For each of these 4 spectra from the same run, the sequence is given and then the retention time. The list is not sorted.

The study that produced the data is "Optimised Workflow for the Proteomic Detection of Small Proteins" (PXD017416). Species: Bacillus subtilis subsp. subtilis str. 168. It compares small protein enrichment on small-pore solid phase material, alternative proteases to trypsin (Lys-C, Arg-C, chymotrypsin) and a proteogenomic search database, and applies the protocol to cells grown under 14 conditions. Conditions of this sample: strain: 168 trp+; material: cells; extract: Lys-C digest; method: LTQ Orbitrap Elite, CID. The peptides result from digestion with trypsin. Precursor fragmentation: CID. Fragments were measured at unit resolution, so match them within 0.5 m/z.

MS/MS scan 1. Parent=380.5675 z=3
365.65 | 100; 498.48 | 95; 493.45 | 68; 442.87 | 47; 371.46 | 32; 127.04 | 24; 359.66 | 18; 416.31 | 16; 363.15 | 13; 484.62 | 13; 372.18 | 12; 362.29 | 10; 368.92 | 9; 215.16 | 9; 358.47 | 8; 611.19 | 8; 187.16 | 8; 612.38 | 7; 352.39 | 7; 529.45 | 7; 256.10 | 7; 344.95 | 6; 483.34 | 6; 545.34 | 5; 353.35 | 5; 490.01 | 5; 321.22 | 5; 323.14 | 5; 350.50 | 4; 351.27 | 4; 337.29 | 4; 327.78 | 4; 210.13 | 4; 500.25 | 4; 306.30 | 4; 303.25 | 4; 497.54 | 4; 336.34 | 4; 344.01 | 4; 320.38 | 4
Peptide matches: {"(cam)-PTINQLIRK": "85%"}
Fragment annotation:
a1+ 127.04
b2+ 256.10
y2+ 303.25
b5++ 306.30
b6++ 363.15
y3+ 416.31
y7++ 442.87
b4+ 483.34
y8++ 493.45
y4+ 529.45
b5+ 611.19
Retention time: 50.4 min

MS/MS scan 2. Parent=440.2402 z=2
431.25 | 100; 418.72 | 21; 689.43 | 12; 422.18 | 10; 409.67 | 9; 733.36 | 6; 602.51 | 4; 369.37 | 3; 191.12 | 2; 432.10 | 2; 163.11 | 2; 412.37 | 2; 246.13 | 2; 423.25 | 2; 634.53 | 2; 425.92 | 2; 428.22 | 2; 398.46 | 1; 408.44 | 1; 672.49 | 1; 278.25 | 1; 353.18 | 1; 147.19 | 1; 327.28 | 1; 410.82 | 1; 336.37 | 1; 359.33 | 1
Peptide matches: {"(carb)-FSGWLVK": "90%"}
Fragment annotation:
y1+ 147.19
a1+ 163.11
b1+ 191.12
y2+ 246.13
y3+ 359.33
parent-H2O++ 431.25
y5+ 602.51
b5+ 634.53
y6+ 689.43
b6+ 733.36
Retention time: 122.4 min

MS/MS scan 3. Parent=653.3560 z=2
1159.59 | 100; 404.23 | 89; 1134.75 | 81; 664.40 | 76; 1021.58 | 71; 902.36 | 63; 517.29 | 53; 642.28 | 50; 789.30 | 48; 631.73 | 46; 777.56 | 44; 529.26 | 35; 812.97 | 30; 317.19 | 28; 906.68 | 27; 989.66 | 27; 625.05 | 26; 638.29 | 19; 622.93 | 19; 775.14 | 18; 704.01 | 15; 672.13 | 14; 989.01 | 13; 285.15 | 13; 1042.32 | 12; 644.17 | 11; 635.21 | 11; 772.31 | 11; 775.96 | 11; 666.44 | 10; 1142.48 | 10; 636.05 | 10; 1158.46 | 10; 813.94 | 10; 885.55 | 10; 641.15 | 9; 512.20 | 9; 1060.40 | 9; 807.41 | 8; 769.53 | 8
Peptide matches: {"(carb)-QIDELFLSAVK": "90%"}
Fragment annotation:
b2+ 285.15
y3+ 317.19
y4+ 404.23
b4-NH3+ 512.20
y5+ 517.29
b4+ 529.26
b5+ 642.28
parent-H2O++ 644.17
y6+ 664.40
b6-NH3+ 772.31
y7+ 777.56
b6+ 789.30
b7+ 902.36
y8+ 906.68
y9+ 1021.58
b9+ 1060.40
y10+ 1134.75
b10-NH3+ 1142.48
b10+ 1159.59
Retention time: 145.9 min

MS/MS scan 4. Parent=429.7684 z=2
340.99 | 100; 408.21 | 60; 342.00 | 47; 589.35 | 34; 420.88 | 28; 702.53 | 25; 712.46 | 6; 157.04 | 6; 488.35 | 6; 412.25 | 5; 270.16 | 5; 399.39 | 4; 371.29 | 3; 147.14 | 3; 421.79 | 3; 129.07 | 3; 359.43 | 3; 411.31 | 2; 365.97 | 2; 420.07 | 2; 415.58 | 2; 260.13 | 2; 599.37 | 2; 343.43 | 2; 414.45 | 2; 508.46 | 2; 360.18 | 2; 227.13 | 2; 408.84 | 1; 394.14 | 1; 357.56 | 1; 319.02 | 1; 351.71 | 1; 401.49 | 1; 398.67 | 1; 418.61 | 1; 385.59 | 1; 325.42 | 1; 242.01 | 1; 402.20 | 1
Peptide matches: {"(carb)-LITEVIK": "90%"}
Fragment annotation:
y1+ 147.14
b1+ 157.04
b2+ 270.16
y3+ 359.43
b3+ 371.29
parent-H2O++ 420.88
y4+ 488.35
y5+ 589.35
b5+ 599.37
y6+ 702.53
b6+ 712.46
Retention time: 119.2 min